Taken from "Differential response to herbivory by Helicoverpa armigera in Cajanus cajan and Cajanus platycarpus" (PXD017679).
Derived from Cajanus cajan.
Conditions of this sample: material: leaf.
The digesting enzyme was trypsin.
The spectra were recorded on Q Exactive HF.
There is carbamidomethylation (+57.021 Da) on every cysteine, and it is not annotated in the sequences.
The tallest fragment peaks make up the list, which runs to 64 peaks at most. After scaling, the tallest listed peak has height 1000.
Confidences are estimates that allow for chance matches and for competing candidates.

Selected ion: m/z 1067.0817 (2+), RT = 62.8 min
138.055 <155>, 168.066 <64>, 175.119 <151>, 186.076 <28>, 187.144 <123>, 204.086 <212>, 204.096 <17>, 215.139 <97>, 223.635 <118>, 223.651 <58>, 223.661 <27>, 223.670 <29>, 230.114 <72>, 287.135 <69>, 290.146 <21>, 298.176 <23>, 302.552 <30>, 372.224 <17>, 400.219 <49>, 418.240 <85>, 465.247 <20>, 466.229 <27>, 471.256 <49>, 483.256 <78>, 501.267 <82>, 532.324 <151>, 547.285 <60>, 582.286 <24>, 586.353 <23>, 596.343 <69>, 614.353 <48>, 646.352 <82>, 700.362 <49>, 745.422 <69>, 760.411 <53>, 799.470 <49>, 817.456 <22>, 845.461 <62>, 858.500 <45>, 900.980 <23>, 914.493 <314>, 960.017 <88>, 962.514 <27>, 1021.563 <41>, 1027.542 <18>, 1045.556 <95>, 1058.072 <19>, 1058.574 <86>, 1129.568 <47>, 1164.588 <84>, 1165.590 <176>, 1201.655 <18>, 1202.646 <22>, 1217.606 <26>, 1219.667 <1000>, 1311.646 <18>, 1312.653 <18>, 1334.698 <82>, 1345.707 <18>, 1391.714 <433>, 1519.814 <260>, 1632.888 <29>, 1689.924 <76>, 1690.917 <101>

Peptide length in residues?
Its length is 19 residues.

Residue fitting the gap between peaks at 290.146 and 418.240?
Peak-to-peak difference 128.094; matches lysine (K), residue mass 128.095.

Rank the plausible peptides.
TLTQGLKGDPTYLVVEKDR (0.99)

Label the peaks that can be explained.
175.119 -> y1; 187.144 -> a2; 215.139 -> b2; 230.114 -> internal TQ; 287.135 -> internal TQG; 290.146 -> y2; 298.176 -> b3-H2O; 400.219 -> internal LTQG; 418.240 -> y3; 483.256 -> b5-H2O; 501.267 -> b5; 547.285 -> y4; 586.353 -> a6; 596.343 -> b6-H2O; 614.353 -> b6; 646.352 -> y5; 745.422 -> y6; 760.411 -> y13(2+); 799.470 -> b8; 845.461 -> y15(2+); 858.500 -> y7; 900.980 -> y16-NH3(2+); 914.493 -> b9; 960.017 -> y17(2+); 1021.563 -> y8; 1058.072 -> prec-H2O(2+); 1058.574 -> prec-NH3(2+); 1201.655 -> y10-H2O; 1202.646 -> y10-NH3; 1219.667 -> y10; 1334.698 -> y11; 1391.714 -> y12; 1519.814 -> y13; 1632.888 -> y14; 1689.924 -> y15; 1690.917 -> y15 M+1

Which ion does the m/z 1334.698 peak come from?
The ion observed at m/z 1334.698 is y11. It represents the last 11 residues (DPTYLVVEKDR), charge 1+.

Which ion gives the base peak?
Identity of m/z 1219.667: y10 - the last 10 residues (PTYLVVEKDR), charge 1+.

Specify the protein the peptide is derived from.
plastoquinol--plastocyanin reductase (KK1_014174, A0A151SVC1), residues 67 to 85.

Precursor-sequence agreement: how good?
The calculated value is m/z 1067.0811, and the resulting error is +0.5 ppm.